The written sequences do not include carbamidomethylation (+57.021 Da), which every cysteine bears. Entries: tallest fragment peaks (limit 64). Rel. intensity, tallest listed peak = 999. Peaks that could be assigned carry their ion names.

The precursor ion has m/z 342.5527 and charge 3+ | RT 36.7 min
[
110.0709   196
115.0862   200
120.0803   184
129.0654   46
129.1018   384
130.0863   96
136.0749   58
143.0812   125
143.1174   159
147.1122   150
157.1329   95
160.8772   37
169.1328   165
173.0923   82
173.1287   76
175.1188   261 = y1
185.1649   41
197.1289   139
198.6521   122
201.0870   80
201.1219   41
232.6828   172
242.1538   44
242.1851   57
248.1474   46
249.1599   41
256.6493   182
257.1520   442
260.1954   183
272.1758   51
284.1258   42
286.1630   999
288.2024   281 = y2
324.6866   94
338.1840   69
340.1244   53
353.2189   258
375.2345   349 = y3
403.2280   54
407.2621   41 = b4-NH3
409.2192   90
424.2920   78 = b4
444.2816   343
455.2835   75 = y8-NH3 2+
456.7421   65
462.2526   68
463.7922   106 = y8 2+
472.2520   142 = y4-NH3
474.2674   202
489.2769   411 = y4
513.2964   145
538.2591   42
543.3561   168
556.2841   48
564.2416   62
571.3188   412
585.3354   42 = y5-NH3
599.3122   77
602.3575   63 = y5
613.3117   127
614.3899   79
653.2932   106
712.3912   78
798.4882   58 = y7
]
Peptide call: VKPVLNSIR, very strong, 99%
Elemental formula: C46H84N14O12
Matched intensity: 21%
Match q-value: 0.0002
Precursor neutral mass: 1024.636 Da
Order not fixed by the main ion series: P3-V4

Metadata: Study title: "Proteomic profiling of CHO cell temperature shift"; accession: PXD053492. This sample is of Cricetulus griseus origin. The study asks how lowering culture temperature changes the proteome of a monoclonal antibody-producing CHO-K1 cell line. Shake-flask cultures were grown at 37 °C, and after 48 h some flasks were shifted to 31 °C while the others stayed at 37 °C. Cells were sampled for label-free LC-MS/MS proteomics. Experimental condition: strain: CHO-K1 (monoclonal antibody producing); material: cells; medium: SFM-II; treatment: temperature shift to 31 °C. Protease: trypsin. The instrument in this experiment was Orbitrap Eclipse; ions were fragmented by HCD.